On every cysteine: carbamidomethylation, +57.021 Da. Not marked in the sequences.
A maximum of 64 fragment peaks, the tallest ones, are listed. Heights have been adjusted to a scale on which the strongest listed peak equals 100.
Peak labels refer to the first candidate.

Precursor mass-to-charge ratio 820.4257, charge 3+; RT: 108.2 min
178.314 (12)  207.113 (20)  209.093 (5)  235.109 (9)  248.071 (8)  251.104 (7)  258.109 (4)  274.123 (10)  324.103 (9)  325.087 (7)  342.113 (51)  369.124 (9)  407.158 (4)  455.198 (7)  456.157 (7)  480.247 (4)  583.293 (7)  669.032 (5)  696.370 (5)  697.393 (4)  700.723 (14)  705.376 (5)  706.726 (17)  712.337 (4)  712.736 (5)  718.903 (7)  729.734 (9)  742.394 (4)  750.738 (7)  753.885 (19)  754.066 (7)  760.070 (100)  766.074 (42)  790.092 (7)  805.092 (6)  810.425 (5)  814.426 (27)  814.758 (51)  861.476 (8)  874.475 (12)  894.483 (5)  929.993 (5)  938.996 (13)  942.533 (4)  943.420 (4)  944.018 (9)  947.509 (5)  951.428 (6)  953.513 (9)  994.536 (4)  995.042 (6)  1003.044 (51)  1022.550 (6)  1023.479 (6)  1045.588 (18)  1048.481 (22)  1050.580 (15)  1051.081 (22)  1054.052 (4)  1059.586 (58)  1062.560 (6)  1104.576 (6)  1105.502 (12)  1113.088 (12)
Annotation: y2 = 342.11, y3 = 455.20, y4 = 583.29, y5 = 712.34, y7 = 953.51, y11^2+ = 718.90, y13^2+ = 861.48, y17^2+ = 1062.56, y18^2+ = 1113.09, y18^3+ = 742.39, b2 = 235.11, b9 = 1023.48, b12^2+ = 696.37, b13^2+ = 753.89, b14^2+ = 810.43, b15^2+ = 874.48, b16^2+ = 939.00, b17^2+ = 1003.04, b18^2+ = 1059.59, y2-H2O = 324.10, y17-NH3^2+ = 1054.05, y18-NH3^2+ = 1104.58, b16-H2O^2+ = 929.99, b17-NH3^2+ = 994.54, b18-H2O^2+ = 1050.58, b18-NH3^2+ = 1051.08, a2 = 207.11, precursor-H2O^3+ = 814.43, precursor-NH3^3+ = 814.76, int. LC = 274.12, b17-NH3^2+ isotope = 995.04
Possible sequences:
#1 SFTTTAEREIVRDIKEKLCY	0.99
Mods: only the fixed ones; Formula: C107H175N29O35S; Error: +1.1 ppm; Share of listed intensity explained: 55%; Bonds covered: 11 of 19; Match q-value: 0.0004; Observed mass: 2458.255 Da; Residues the ladder does not order: S1-F2, T4-E7, R8-E9, I10-R12, C19-Y20

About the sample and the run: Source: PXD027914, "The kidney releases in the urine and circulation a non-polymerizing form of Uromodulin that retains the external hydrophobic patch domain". The specimen is from Homo sapiens. The sample: method: Orbitrap Fusion Lumos, chymotrypsin digest, EThcD. Protease for the digest: chymotrypsin. Fragmentation used: HCD.